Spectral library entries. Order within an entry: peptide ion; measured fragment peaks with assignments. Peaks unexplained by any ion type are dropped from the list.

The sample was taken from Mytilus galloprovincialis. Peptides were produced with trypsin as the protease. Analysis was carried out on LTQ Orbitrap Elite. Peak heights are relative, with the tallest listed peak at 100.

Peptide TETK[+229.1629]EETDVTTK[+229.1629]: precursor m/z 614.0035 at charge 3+
102.055|16% "E immonium"
203.103|45% "a2"
213.088|9% "b2-H2O"
230.170|100% "cleaved tag"
231.098|34% "b2"
376.276|47% "y1"
459.314|17% "y2-H2O"
477.324|39% "y2"
560.360|11% "y3-H2O"
578.372|97% "y3"
588.358|14% "int(ETK[+229.1629])"
677.439|23% "y4"
689.406|15% "b4"
717.398|18% "int(ETK[+229.1629]E)"
790.453|14% "a5"
792.467|19% "y5"
818.446|16% "b5"
893.513|16% "y6"
947.489|7% "b6"
1163.567|26% "b8"
Est. probability: 0.99